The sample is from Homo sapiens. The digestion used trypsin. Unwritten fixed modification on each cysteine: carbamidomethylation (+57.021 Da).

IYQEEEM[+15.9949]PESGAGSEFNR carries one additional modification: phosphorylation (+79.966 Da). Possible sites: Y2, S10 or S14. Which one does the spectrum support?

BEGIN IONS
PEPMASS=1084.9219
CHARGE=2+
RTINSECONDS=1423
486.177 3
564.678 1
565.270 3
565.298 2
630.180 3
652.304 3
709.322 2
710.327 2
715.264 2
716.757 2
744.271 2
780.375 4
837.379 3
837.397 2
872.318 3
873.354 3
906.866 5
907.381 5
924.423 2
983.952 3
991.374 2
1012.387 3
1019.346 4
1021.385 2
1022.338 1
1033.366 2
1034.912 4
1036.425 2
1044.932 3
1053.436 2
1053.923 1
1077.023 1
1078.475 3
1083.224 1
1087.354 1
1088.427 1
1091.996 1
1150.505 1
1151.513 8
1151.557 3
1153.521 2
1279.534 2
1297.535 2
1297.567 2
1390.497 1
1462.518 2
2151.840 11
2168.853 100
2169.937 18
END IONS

b6 at 872.318, y16++ at 906.866 and b7 at 1019.346 can be explained by Y2 but not by S10. What is seen for y5 at 652.304, y16++ at 906.866 and b7 at 1019.346 fits Y2 and does not fit S14. The site is Y2, that is, IY[+79.9663]QEEEM[+15.9949]PESGAGSEFNR.

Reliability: near certain, 99%
Explained peaks: 906.866 (y16++); 907.381 (y9-NH3); 1019.346 (b7); 652.304 (y5); 837.379 (y8); 872.318 (b6); 565.270 (y4); 709.322 (y6); 1297.535 (y12); 1279.534 (y12-H2O); 924.423 (y9); 1036.425 (y10-NH3); 1150.505 (y11)